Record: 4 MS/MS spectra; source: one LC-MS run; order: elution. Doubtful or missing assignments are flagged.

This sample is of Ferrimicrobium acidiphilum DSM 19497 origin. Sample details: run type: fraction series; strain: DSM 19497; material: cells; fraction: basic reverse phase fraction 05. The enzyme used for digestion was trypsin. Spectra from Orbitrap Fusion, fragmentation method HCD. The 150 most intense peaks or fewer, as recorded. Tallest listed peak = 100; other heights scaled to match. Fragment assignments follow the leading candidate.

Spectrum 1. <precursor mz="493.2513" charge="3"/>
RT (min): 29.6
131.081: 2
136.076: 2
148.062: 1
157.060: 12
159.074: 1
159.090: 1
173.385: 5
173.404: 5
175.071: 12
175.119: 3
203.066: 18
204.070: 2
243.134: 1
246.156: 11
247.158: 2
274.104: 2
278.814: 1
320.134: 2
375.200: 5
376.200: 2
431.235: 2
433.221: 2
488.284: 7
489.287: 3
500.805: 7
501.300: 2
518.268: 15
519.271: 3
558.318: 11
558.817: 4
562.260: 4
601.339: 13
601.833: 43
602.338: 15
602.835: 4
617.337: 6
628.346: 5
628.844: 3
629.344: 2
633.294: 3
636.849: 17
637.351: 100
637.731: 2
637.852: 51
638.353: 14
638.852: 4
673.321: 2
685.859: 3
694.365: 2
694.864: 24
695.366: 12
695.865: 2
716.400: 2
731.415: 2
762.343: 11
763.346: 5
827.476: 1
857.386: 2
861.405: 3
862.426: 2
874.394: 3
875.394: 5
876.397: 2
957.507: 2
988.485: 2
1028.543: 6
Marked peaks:
mz,ion
518.268,y5+
762.343,b7+
617.337,y6+
763.346,b7+ isotope
562.260,b5+
519.271,y5+ isotope
861.405,b8+
633.294,b6+
175.119,y1+
431.235,y4+
716.400,y7+
433.221,b4+
320.134,b3+
Candidate sequences:
  [-17.0265]-QHALEAEVVSQAGR	fairly high
Apparently also in the isolation window: SDASDRLELLEAR (3+, m/z 492.25): b2+ 203.066, y2+ 246.156, b3+ 274.104, y3+ 375.200, y4+ 488.284, b8+ 874.394

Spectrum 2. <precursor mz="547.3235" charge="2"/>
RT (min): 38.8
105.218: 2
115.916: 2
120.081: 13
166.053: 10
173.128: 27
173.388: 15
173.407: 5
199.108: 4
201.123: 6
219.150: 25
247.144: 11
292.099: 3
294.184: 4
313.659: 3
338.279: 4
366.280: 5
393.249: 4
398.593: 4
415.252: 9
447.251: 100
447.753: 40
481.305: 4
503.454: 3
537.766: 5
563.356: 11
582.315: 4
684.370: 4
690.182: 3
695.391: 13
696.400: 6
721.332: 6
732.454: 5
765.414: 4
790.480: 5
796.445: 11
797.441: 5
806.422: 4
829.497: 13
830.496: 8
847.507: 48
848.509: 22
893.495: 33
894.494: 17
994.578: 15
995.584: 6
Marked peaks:
mz,ion
847.507,y8+
219.150,a2+
848.509,y8+ isotope
994.578,y9+
120.081,imm F
563.356,y5+
247.144,b2+
995.584,y9+ isotope
790.480,y7+
684.370,b7-NH3+
294.184,y2+
393.249,y3+
Candidate sequences:
  VFGNIGIVFK	fairly high

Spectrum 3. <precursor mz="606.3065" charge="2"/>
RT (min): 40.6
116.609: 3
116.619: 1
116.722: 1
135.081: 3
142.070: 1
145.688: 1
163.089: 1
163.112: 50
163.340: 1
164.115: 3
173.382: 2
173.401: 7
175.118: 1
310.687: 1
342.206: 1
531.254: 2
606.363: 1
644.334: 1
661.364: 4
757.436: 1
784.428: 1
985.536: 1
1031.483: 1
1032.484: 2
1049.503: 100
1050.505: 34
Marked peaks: -
Candidate sequences: unidentified

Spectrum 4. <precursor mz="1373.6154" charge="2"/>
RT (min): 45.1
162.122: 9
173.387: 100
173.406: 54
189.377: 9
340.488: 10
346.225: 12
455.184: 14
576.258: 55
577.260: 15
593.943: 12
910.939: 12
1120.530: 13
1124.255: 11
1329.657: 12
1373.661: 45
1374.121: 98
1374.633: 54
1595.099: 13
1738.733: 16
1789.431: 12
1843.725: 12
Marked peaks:
mz,ion
576.258,y5+
1738.733,y14+
577.260,y5+ isotope
Candidate sequences:
  VATMAWNSFEHLEC[+57.0215]YFAIPC[+57.0215]SGR	low